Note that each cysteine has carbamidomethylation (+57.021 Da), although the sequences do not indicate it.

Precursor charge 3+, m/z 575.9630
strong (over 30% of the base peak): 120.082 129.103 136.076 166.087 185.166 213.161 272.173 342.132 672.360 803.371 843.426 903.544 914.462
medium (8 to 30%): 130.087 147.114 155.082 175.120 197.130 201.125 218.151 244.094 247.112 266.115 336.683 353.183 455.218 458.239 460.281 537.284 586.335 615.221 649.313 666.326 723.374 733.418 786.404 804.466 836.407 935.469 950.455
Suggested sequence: IVEGPASSAAGNPDEIAK (strong, 90%)
Modified residues: none; Elemental formula: C73H120N20O28; Error: +5.3 ppm; Matched intensity: 49%; Stretches of unproven order: I1-V2, E3-A9, P13-D14, E15-I16
Fragment ions: 147.114 = y1 | 218.151 = y2 | 460.281 = y4 | 672.360 = y6 | 336.683 = y6++ | 786.404 = y7 | 843.426 = y8 | 914.462 = y9 | 213.161 = b2 | 129.103 = y1-H2O | 130.087 = y1-NH3 | 201.125 = y2-NH3 | 723.374 = b8-H2O | 185.166 = a2 | 155.082 = GP internal | 342.132 = PDE internal | 455.218 = PDEI internal

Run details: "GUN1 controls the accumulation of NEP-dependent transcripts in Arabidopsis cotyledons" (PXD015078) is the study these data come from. The analysed material came from Arabidopsis thaliana. Sample conditions: strain: Col-0; genotype: wild type; material: seedlings (cotyledons); treatment: lincomycin; time: 6 days after sowing; extract: soluble protein fraction. Protein digestion was performed with trypsin. MS/MS acquired on Q Exactive.